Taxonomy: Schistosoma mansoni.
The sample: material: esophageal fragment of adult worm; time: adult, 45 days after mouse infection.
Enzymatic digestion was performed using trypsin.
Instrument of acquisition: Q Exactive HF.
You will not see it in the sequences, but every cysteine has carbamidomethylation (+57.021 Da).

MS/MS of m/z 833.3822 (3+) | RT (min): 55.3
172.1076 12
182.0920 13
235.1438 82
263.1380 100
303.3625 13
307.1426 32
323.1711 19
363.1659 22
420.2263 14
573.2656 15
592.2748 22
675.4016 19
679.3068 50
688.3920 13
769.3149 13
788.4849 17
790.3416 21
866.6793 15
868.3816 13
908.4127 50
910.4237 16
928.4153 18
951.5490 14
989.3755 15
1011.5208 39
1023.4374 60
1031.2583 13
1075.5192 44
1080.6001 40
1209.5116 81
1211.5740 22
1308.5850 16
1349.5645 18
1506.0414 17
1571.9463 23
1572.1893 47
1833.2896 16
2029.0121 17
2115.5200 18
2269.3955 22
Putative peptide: YVVTGSGM[Oxidation]GPPQVWDTQSGDLCK - high, 90%
Mods: oxidation on M8
Formula: C107H164N28O37S2
Intensity explained: 50%
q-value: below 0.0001
Precursor neutral mass: 2497.125 Da
Peak annotations:
- 235.14: a2
- 263.14: b2
- 307.14: y2
- 323.17: internal PPQ
- 420.23: y3
- 592.27: y5
- 679.31: y6
- 790.34: y7-NH3
- 868.38: b9
- 908.41: y8
- 1023.44: y9
- 1209.51: y10
- 1308.59: y11